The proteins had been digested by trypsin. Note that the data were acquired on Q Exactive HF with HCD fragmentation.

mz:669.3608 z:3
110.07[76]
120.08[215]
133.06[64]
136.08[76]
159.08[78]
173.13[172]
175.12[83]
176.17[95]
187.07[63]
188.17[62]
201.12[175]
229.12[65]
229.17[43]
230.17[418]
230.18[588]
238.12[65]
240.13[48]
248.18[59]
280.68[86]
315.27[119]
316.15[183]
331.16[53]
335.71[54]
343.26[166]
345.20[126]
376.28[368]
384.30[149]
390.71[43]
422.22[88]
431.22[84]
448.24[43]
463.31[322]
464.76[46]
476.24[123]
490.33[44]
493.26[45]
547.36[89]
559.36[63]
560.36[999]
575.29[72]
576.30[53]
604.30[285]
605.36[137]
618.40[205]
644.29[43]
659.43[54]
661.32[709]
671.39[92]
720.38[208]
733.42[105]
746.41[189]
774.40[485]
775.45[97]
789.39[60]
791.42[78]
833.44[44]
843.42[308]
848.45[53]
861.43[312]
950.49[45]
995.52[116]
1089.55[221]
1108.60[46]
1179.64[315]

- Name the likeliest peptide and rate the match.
  (tmt)-DMQGLSLDAASQPSK(tmt)
Probability correct: 0.99

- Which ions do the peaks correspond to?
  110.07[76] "?"
120.08[215] "?"
133.06[64] "?"
136.08[76] "?"
159.08[78] "AS internal"
173.13[172] "LS-CO internal"
175.12[83] "?"
176.17[95] "?"
187.07[63] "DA internal"
188.17[62] "?"
201.12[175] "LS internal"
229.12[65] "LD internal"
229.17[43] "?"
230.17[418] "whole tag"
230.18[588] "?"
238.12[65] "?"
240.13[48] "?"
248.18[59] "?"
280.68[86] "y3++"
315.27[119] "?"
316.15[183] "SLD internal"
331.16[53] "?"
335.71[54] "y4-H2O++"
343.26[166] "?"
345.20[126] "b1+"
376.28[368] "y1+"
384.30[149] "?"
390.71[43] "?"
422.22[88] "?"
431.22[84] "?"
448.24[43] "a2+"
463.31[322] "y2+"
464.76[46] "?"
476.24[123] "b2+"
490.33[44] "?"
493.26[45] "?"
547.36[89] "?"
559.36[63] "?"
560.36[999] "y3+"
575.29[72] "?"
576.30[53] "a3+"
604.30[285] "b3+"
605.36[137] "?"
618.40[205] "?"
644.29[43] "b4-NH3+"
659.43[54] "?"
661.32[709] "b4+"
671.39[92] "y4-NH3+"
720.38[208] "?"
733.42[105] "?"
746.41[189] "a5+"
774.40[485] "b5+"
775.45[97] "y5+"
789.39[60] "?"
791.42[78] "?"
833.44[44] "a6+"
843.42[308] "b6-H2O+"
848.45[53] "?"
861.43[312] "b6+"
950.49[45] "?"
995.52[116] "?"
1089.55[221] "b8+"
1108.60[46] "?"
1179.64[315] "?"